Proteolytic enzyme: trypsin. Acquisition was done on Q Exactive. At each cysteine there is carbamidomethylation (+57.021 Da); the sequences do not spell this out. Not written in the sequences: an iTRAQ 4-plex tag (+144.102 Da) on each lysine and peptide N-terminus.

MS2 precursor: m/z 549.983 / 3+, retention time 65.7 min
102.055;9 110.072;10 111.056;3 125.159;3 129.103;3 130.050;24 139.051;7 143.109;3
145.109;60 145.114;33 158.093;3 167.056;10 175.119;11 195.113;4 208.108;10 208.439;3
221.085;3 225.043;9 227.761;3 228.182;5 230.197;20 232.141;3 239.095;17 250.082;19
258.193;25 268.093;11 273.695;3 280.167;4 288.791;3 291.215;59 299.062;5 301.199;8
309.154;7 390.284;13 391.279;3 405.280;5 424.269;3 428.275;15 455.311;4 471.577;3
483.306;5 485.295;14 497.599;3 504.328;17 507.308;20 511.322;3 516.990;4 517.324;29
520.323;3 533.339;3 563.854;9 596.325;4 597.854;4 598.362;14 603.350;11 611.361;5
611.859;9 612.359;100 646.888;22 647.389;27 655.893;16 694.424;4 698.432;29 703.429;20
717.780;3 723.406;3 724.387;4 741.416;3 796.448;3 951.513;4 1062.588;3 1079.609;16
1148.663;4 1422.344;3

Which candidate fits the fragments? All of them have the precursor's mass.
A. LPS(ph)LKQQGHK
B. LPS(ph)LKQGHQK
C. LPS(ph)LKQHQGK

Answer: A

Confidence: 99%
Labelled peaks: 145.109 (tag ion); 291.215 (y1); 517.324 (p-98^3); 647.389 (y9-98^2 isotope); 258.193 (b1); 646.888 (y9-98^2); 230.197 (a1); 507.308 (y6^2); 428.275 (y2); 485.295 (y3); 598.362 (y8-98^2); 110.072 (H immonium); 563.854 (y7^2); 405.280 (b5-98^2); 724.387 (y5-17); 596.325 (y4-17); 533.339 (b7-98^2); 424.269 (b3-98); 741.416 (y5)